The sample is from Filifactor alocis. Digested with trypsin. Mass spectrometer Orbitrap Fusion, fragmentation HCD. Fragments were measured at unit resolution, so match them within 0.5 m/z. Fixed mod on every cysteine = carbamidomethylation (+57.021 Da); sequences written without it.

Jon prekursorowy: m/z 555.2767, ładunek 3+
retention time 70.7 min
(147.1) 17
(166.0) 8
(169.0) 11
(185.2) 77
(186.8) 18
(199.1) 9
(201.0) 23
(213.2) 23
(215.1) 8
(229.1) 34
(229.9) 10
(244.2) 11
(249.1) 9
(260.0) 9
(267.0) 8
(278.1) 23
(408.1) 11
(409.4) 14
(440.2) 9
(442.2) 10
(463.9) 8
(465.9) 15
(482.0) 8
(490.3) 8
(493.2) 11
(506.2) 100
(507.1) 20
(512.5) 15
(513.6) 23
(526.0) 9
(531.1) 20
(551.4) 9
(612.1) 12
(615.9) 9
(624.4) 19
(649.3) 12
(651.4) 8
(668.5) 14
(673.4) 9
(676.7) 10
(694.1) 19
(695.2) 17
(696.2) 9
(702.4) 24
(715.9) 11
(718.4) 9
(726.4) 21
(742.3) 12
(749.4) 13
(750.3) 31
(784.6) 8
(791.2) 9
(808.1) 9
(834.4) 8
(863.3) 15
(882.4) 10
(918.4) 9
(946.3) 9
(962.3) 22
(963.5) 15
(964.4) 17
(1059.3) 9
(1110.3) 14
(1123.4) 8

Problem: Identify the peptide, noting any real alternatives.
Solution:
  VIGM(ox)HFFNPVPMMK, confident, 99%

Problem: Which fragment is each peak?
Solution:
147.1 y1
185.2 a2
213.2 b2
278.1 y2
482.0 b8^2
506.2 y4
507.1 y4+i
624.4 y10^2
694.1 b12^2
702.4 y6
726.4 y12^2
750.3 b13-18^2
962.3 b8

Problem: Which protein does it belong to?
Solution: 3-hydroxybutyryl-CoA dehydrogenase (HMPREF0389_00746, D6GPX3), residues 133 to 146.

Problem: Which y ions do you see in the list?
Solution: y1, y2, y4, y6, y10 and y12.

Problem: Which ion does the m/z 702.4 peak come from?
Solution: It is y6 at m/z 702.4: the last 6 residues (PVPMMK), charge 1+.